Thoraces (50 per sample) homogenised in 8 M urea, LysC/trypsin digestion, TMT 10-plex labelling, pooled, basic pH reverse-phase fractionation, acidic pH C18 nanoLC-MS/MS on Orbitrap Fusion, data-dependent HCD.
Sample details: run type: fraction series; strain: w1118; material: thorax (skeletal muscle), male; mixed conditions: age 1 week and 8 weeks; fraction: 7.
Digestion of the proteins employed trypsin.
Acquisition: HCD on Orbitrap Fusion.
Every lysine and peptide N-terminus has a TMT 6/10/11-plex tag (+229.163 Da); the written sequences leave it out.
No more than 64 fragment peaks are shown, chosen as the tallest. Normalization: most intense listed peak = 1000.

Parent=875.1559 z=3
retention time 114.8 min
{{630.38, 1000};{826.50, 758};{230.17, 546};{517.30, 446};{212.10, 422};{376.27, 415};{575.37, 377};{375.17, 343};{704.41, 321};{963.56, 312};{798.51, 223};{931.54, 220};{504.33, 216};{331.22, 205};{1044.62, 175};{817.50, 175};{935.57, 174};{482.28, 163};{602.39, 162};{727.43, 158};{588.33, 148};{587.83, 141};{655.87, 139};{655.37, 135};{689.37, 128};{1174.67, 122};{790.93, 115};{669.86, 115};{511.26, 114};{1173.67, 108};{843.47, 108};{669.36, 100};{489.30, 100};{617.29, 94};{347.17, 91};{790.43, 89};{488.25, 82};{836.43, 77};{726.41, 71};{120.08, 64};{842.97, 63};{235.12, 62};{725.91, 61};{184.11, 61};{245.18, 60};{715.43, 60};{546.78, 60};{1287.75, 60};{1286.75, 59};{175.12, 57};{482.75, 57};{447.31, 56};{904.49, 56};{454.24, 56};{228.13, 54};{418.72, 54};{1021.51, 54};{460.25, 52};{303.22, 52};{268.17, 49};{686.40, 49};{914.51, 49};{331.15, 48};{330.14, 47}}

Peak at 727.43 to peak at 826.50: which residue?
For a gap of 99.07, the match is valine (V), with residue mass 99.07.

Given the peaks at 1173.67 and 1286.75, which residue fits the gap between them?
For a gap of 113.08, the match is leucine or isoleucine (L/I), with residue mass 113.08.

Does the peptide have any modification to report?
No, there is none to report.

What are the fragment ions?
- 184.11: int PN-CO
- 212.10: int PN
- 228.13: int LN
- 230.17: cleaved tag
- 235.12: int HP
- 303.22: a1
- 331.22: b1
- 375.17: int PNY
- 376.27: y1
- 482.28: b6²⁺
- 488.25: int PNYL
- 489.30: a2
- 504.33: y2
- 517.30: b2
- 575.37: y3
- 587.83: b8²⁺
- 588.33: b8²⁺ M+1
- 602.39: a3
- 617.29: int PNYLE
- 630.38: b3
- 669.36: b9²⁺
- 669.86: b9²⁺ M+1
- 686.40: y4-H2O
- 704.41: y4
- 725.91: b10²⁺
- 726.41: b10²⁺ M+1
- 727.43: b4
- 790.43: b11²⁺
- 790.93: b11²⁺ M+1
- 798.51: a5
- 817.50: y5
- 826.50: b5
- 914.51: y6-NH3
- 931.54: y6
- 935.57: a6
- 963.56: b6
- 1044.62: y7
- 1173.67: y8
- 1174.67: y8 M+1
- 1286.75: y9
- 1287.75: y9 M+1

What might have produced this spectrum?
TWLPVHPNYLELNLEAQK
Certainty: 0.99

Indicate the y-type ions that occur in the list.
y1, y2, y3, y4, y5, y6, y7, y8 and y9.